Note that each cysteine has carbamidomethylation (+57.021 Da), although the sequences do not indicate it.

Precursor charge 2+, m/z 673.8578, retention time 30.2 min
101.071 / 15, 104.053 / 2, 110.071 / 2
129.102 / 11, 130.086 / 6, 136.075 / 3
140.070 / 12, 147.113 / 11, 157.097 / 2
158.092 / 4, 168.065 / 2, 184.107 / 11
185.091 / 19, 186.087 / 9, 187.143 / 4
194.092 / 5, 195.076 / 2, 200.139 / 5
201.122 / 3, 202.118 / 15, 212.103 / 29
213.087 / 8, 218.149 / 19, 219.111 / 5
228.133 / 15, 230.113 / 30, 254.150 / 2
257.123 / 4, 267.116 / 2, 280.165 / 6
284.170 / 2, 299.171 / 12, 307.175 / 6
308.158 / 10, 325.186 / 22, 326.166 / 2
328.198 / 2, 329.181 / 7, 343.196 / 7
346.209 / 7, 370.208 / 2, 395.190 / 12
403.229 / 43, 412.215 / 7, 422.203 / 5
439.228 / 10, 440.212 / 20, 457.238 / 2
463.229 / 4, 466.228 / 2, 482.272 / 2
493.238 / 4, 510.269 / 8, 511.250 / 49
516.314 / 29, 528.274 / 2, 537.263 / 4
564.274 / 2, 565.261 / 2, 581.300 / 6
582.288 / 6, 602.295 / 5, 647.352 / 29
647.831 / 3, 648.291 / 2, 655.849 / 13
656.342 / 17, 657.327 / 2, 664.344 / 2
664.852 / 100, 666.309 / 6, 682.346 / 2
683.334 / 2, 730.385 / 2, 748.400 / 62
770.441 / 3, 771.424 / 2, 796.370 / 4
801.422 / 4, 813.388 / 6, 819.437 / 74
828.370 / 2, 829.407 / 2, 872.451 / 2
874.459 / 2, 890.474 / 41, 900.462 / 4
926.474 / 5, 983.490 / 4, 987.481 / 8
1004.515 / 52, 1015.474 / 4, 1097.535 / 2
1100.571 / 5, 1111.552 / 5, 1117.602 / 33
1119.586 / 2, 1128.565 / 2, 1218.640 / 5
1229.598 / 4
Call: QTLNAATMLGQAK
Confidence: 0.99
Theoretical neutral mass: 1345.7024 Da
Mass error: -1.0 ppm
Explained intensity: 80%
Backbone bonds with an ion: 12 of 12
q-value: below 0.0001
Species: Nezara viridula
Observed mass: 1345.701 Da
Stretches of unproven order: none
Ion assignments: {"147.113": "y1 +K", "218.149": "y2 +A", "346.209": "y3 +Q", "403.229": "y4 +G", "516.314": "y5 +L", "647.352": "y6 +M", "748.400": "y7 +T", "819.437": "y8 +A", "890.474": "y9 +A", "1004.515": "y10 +N", "1117.602": "y11 +L", "1218.640": "y12 +T", "230.113": "b2 +QT", "343.196": "b3 +L", "457.238": "b4 +N", "528.274": "b5 +A", "129.102": "y1-H2O", "130.086": "y1-NH3", "200.139": "y2-H2O", "201.122": "y2-NH3", "328.198": "y3-H2O", "329.181": "y3-NH3", "730.385": "y7-H2O", "801.422": "y8-H2O", "987.481": "y10-NH3", "1100.571": "y11-NH3", "212.103": "b2-H2O", "213.087": "b2-NH3", "325.186": "b3-H2O", "326.166": "b3-NH3", "439.228": "b4-H2O", "440.212": "b4-NH3", "510.269": "b5-H2O", "511.250": "b5-NH3", "581.300": "b6-H2O", "582.288": "b6-NH3", "682.346": "b7-H2O", "683.334": "b7-NH3", "813.388": "b8-H2O", "926.474": "b9-H2O", "983.490": "b10-H2O", "1111.552": "b11-H2O", "101.071": "a1", "202.118": "a2", "664.852": "prec-H2O++", "158.092": "int(NA-CO)", "186.087": "int(NA)", "228.133": "int(LN)", "257.123": "int(NAA)", "299.171": "int(LNA)", "370.208": "int(LNAA)", "104.053": "immonium M"}

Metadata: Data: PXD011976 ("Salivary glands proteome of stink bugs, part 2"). Origin (species): Nezara viridula. Sample details: material: salivary glands; sex and stage: mature female; extract: soluble protein extract, trypsin digest. Proteins were subjected to digestion with trypsin. Instrument | Q Exactive Plus.